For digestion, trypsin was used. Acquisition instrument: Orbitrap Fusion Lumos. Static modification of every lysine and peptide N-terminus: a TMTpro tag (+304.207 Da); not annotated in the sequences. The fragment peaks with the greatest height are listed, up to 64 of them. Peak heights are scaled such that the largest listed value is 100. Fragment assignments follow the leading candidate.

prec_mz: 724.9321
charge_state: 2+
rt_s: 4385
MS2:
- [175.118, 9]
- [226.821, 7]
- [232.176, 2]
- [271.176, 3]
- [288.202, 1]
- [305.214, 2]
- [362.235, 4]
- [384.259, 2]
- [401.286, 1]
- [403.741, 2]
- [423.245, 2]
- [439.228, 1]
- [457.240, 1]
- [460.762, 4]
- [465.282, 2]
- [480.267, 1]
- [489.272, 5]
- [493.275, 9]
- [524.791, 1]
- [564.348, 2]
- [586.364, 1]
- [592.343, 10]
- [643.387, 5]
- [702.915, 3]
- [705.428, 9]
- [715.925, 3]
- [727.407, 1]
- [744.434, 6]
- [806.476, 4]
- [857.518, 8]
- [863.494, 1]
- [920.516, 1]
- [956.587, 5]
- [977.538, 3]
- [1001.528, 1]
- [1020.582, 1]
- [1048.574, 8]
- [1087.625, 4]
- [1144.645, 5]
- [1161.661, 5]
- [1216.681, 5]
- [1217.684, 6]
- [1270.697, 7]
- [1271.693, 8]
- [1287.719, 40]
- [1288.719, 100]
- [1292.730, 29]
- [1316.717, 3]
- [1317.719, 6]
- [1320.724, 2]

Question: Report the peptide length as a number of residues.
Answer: It has 12 residues.

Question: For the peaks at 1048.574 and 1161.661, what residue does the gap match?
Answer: The observed gap, 113.087, agrees with the residue mass of leucine or isoleucine (L/I), 113.084.

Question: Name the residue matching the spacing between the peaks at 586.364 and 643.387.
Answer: The difference is 57.023, which corresponds to glycine (G), residue mass 57.021.

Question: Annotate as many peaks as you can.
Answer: 175.12 = y1, 271.18 = y2-NH3, 288.20 = y2, 305.21 = tag ion, 362.24 = b1, 384.26 = y3-NH3, 401.29 = y3, 465.28 = a2, 493.28 = b2, 564.35 = a3, 586.36 = y6, 592.34 = b3, 643.39 = y7, 705.43 = b4, 715.93 = prec-H2O(2+), 727.41 = y8-NH3, 744.43 = y8, 806.48 = b5, 857.52 = y9, 863.49 = b6, 920.52 = b7, 956.59 = y10, 977.54 = b8, 1020.58 = a9, 1048.57 = b9, 1087.63 = y11, 1161.66 = b10

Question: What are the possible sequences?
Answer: GMVLTGGGALLR
Assignment confidence: very high